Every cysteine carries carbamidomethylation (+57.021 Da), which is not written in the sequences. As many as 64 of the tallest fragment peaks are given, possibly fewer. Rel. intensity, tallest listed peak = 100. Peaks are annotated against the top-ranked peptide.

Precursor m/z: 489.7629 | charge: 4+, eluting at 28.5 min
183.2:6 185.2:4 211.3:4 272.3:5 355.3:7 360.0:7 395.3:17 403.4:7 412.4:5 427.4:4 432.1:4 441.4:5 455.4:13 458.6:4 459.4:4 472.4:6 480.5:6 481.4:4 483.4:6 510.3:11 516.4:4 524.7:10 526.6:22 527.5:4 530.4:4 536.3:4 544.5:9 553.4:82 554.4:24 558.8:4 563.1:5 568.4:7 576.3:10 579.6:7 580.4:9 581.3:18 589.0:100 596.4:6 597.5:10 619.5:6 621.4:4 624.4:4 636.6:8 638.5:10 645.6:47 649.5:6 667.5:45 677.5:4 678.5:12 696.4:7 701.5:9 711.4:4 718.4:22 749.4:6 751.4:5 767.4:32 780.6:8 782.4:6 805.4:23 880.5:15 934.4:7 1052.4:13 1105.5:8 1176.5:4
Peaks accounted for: 395.3 -> y3, 510.3 -> y4, 581.3 -> y5, 718.4 -> y6, 805.4 -> y7, 403.4 -> y7 2+, 934.4 -> y8, 524.7 -> y9 2+, 1105.5 -> y10, 553.4 -> y10 2+, 1176.5 -> y11, 589.0 -> y11 2+, 645.6 -> y12 2+, 751.4 -> y14 2+, 455.4 -> b5, 667.5 -> b7, 780.6 -> b8, 576.3 -> b12 2+, 544.5 -> y10-H2O 2+, 183.2 -> b2-NH3, 536.3 -> b6-H2O, 649.5 -> b7-H2O, 427.4 -> a5
Possible identities:
1. AKAAIVILAGNESHADYGR - almost certain, 99%
Precursor error: +0.0 ppm
Cleavages seen: 11 of 18
Residues whose order the peaks leave open: A1-I5, V6-I7, Y17-R19

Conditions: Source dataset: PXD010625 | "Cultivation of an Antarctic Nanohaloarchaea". Sample details: run type: fraction series; organism: Candidatus Nanohaloarchaeum antarcticus with Halorubrum lacusprofundi (enrichment co-culture); material: cells (whole cell protein extract); extract: SDS-PAGE gel slice, in-gel trypsin digest; fraction: gel slice below 52 kDa. Peptides were produced with trypsin as the protease. Data acquired on Orbitrap Fusion Lumos. Expect fragment mass errors of up to 0.5 m/z.